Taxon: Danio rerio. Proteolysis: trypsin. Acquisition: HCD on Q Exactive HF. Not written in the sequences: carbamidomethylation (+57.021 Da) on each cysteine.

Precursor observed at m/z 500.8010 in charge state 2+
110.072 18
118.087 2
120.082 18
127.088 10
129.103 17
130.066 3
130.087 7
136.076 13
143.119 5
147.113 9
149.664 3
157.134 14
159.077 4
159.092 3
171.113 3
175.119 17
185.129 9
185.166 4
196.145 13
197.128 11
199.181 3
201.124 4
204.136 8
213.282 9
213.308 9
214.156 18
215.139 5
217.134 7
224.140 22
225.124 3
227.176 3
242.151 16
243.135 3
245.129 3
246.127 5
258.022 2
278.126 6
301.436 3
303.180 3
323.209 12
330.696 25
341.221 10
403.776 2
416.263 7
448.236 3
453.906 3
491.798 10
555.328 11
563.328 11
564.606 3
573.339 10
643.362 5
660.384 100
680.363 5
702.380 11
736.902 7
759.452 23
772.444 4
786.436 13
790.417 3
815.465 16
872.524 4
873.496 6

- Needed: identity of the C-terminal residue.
  That is arginine (R).

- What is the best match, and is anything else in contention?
  1. QLVPFIQR	near certain

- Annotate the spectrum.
  imm(F) 120.082; y1 175.119; internal-VP 197.128; a2 214.156; internal-PF-CO 217.134; b2-H2O 224.140; b2-NH3 225.124; b2 242.151; internal-PF 245.129; y2 303.180; b3-H2O 323.209; y5^2 330.696; b3 341.221; y3 416.263; p-H2O^2 491.798; y4 563.328; y5-NH3 643.362; y5 660.384; y6 759.452

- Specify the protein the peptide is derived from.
  Wu:fj29h11 (wu:fj29h11, A0A0R4IS14), residues 2556 to 2563.

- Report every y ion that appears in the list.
  y1, y2, y3, y4, y5 and y6.

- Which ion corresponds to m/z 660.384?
  The peak at m/z 660.384 belongs to y5, i.e. the last 5 residues (PFIQR), charge 1+.